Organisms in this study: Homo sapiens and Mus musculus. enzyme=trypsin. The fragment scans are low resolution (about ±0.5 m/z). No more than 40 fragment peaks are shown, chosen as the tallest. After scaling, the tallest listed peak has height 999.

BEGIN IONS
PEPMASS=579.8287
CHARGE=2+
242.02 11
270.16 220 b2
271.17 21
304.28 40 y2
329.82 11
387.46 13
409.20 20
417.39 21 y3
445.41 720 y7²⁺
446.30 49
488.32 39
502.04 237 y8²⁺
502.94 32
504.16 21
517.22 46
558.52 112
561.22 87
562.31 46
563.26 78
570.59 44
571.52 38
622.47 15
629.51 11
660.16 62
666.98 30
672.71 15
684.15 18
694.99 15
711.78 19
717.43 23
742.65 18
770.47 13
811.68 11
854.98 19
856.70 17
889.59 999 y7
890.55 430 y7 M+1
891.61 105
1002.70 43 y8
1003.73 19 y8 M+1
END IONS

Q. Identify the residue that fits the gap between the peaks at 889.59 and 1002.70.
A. The residue mass of leucine or isoleucine (L/I) is 113.08, which matches the gap of 113.11.

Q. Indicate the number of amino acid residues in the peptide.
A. Residues: 9.

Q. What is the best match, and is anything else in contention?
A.
* [Carbamyl]-LLPDFLLER	85%